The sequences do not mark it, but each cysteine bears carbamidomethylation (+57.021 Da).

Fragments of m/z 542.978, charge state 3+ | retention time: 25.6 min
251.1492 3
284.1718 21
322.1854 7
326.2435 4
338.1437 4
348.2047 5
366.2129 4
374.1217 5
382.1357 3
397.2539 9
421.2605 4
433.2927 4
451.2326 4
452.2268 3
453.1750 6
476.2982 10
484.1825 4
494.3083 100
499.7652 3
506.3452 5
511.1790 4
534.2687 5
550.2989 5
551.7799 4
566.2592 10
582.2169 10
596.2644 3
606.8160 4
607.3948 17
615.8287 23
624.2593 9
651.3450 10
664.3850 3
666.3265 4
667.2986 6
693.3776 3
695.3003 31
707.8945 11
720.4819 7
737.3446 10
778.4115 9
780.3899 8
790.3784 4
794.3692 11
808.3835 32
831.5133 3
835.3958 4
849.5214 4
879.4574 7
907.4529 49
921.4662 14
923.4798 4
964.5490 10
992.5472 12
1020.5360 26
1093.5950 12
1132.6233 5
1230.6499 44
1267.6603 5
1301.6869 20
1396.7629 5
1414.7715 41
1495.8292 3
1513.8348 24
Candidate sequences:
* LVIAHEDELIPLHK (confidence 99%)
Modified residues: none
Formula: C75H123N19O21
Calculated monoisotopic mass: 1625.9141 Da
Share of listed intensity explained: 62%
Bond coverage: 11 of 13
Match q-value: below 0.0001
Organism: Mus musculus
Observed mass: 1625.912 Da
Order taken from the database: A4-H5, H13-K14
What each peak is: 251.15 = int(LH) | 284.17 = y2 | 322.19 = int(IAH) | 326.24 = b3 | 338.14 = int(AHE) | 348.20 = int(PLH) | 374.12 = int(EDE) | 382.14 = int(HED) | 397.25 = y3 | 451.23 = int(IAHE) | 453.18 = int(AHED) | 476.30 = y4-H2O | 494.31 = y4 | 511.18 = int(HEDE) | 606.82 = y10-H2O(2+) | 607.39 = y5 | 651.35 = y11(2+) | 707.89 = y12(2+) | 720.48 = y6 | 778.41 = b7 | 831.51 = y7-H2O | 849.52 = y7 | 879.46 = a8 | 907.45 = b8 | 964.55 = y8 | 992.55 = a9 | 1020.54 = b9 | 1093.60 = y9 | 1301.69 = y11 | 1396.76 = y12-H2O | 1414.77 = y12 | 1495.83 = y13-H2O | 1513.83 = y13

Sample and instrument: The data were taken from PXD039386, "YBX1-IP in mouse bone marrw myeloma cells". Sample: Mus musculus. Experimental condition: material: bone marrow myeloma cells; treatment: immunoprecipitation with anti-YBX1 antibody; extract: YBX1 immunoprecipitate, in-gel trypsin digest. Proteins were digested with trypsin. Fragment spectra were generated by CID and measured on Q Exactive HF.